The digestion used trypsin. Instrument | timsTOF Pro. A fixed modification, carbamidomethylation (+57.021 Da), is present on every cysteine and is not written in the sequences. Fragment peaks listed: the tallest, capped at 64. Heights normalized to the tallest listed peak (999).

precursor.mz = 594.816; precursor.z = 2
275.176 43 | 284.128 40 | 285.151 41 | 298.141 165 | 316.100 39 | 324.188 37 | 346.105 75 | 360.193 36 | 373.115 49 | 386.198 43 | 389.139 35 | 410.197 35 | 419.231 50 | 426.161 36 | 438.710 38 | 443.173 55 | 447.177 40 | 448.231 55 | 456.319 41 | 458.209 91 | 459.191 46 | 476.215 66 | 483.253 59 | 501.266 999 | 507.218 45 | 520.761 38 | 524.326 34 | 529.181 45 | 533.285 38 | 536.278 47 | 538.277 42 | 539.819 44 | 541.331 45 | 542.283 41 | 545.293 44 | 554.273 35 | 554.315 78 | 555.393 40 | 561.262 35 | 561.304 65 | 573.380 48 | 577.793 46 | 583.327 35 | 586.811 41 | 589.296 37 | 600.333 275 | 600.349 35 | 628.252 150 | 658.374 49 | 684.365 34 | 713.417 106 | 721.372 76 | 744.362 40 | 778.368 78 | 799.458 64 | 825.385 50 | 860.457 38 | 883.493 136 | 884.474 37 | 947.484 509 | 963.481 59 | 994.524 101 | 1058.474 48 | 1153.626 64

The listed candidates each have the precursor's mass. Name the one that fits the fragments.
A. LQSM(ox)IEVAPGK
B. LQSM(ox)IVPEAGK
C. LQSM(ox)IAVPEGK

Option: B; peptide: LQSM(ox)IVPEAGK. The b and y ion matches total 7 for A, 9 for B and 7 for C.

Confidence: 0.99
Fragment ions:
y5: 501.266
y9: 947.484
y6: 600.333
internal PEA: 298.141
y7: 713.417
b4-H2O: 458.209
b4: 476.215
a5: 561.304
y5-H2O: 483.253
b4-NH3: 459.191
y3: 275.176
y4-H2O: 386.198
y10²⁺: 538.277
y8: 860.457
b5: 589.296
internal M(ox)IV: 360.193